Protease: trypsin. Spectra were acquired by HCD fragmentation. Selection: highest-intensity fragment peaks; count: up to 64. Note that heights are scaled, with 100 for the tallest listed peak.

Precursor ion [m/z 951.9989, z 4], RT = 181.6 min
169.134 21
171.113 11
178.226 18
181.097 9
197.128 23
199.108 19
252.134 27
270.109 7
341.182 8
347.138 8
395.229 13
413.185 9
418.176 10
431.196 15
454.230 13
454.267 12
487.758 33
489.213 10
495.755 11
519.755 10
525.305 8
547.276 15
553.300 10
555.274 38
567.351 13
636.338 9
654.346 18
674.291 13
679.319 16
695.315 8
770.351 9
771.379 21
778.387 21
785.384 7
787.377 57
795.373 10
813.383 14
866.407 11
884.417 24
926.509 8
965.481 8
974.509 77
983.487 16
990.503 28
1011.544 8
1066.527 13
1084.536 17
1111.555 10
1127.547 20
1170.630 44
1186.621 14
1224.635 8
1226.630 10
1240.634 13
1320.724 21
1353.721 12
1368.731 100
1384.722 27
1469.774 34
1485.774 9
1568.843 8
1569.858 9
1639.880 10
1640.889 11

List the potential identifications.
{"AM(ox)QAAGQIPATALLPTMTPDGLAVTPTPVPVVGSQMTR": 0.99}

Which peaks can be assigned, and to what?
1368.731: y13
974.509: y9
787.377: b8
1170.630: y11
1469.774: y14
487.758: y9^2
197.128: int. PV
169.134: int. PV-CO
778.387: y7
1127.547: b12
199.108: int. PT
679.319: y6
431.196: int. PTMT
1240.634: b13
674.291: b7
395.229: int. PTPV
567.351: int. PATALL
454.230: int. PDGLA
454.267: int. PATAL
1353.721: b14
171.113: int. GL
1640.889: y16+i
1226.630: y24^2
418.176: b4
553.300: int. PDGLAV
489.213: b5
1639.880: y16
636.338: y12^2
770.351: b8-NH3
181.097: int. PT-H2O
1569.858: y15+i
1568.843: y15
1011.544: y20^2
341.182: int. PATA
347.138: b3
270.109: int. PDG